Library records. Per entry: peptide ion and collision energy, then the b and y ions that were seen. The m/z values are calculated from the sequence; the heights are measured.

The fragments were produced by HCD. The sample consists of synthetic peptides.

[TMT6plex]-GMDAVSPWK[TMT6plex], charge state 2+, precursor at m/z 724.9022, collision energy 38
287.192  23% = b1
376.276  58% = y1
418.232  14% = b2
533.259  100% = b3
562.355  12% = y2
604.296  50% = b4
659.408  53% = y3
703.365  31% = b5
746.440  32% = y4
790.397  24% = b6
845.508  5% = y5
887.449  1% = b7
916.545  9% = y6
1031.572  2% = y7
1073.529  2% = b8

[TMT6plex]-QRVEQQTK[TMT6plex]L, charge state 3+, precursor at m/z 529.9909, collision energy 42
132.102  11% = y1
257.669  55% = b2 2+
358.229  58% = b1
371.724  66% = b4 2+
435.753  32% = b5 2+
489.360  87% = y2
499.783  32% = b6 2+
514.330  11% = b2
550.307  16% = b7 2+
590.407  100% = y3
615.872  12% = y8 2+
718.466  43% = y4
742.441  33% = b4
846.525  27% = y5
870.500  17% = b5
975.567  15% = y6
998.558  15% = b6
1074.636  10% = y7
1099.606  18% = b7

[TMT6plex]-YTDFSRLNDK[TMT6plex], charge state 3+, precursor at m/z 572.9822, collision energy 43
303.176  1% = y3 2+
376.276  82% = y1
393.234  25% = b1
437.769  3% = y5 2+
481.285  3% = y6 2+
491.303  21% = y2
494.281  13% = b2
500.258  12% = b6 2+
554.819  49% = y7 2+
556.801  2% = b7 2+
605.346  34% = y3
609.308  100% = b3
612.333  6% = y8 2+
613.822  4% = b8 2+
662.857  7% = y9 2+
671.335  20% = b9 2+
718.430  21% = y4
756.377  19% = b4
843.409  10% = b5

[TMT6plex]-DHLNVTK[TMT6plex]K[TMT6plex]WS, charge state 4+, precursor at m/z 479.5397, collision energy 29
241.632  21% = b2 2+
292.129  4% = y2
298.174  16% = b3 2+
345.197  14% = b1
355.195  55% = b4 2+
404.729  11% = b5 2+
422.924  4% = b7 3+
455.253  4% = b6 2+
478.634  4% = y8 3+
482.256  100% = b2
503.826  18% = y4 2+
542.010  5% = b8 3+
554.350  70% = y5 2+
595.340  5% = b3
603.884  46% = y6 2+
649.387  7% = y3
660.906  88% = y7 2+
709.383  4% = b4
717.448  5% = y8 2+

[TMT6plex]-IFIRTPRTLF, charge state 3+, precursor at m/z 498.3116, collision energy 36
166.086  43% = y1
279.170  7% = y2
343.254  43% = b1
380.258  27% = b4 2+
430.781  11% = b5 2+
445.764  2% = y7 2+
479.308  7% = b6 2+
490.323  100% = b2
502.306  9% = y8 2+
557.358  2% = b7 2+
575.840  16% = y9 2+
603.407  25% = b3
633.372  59% = y5
734.420  36% = y6

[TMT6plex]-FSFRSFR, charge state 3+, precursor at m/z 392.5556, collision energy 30
175.119  52% = y1
205.113  5% = y3 2+
283.164  7% = y4 2+
322.187  22% = y2
356.698  8% = y5 2+
377.239  43% = b1
384.224  38% = b4 2+
400.214  24% = y6 2+
409.219  96% = y3
427.740  24% = b5 2+
464.271  100% = b2
501.274  29% = b6 2+
611.339  22% = b3
799.421  3% = y6

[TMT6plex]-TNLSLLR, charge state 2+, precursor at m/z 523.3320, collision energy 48
175.119  100% = y1
288.203  10% = y2
301.205  2% = y5 2+
331.218  16% = b1
401.287  6% = y3
445.261  68% = b2
488.319  7% = y4
558.345  49% = b3
601.403  8% = y5
645.377  65% = b4
715.446  7% = y6
758.461  8% = b5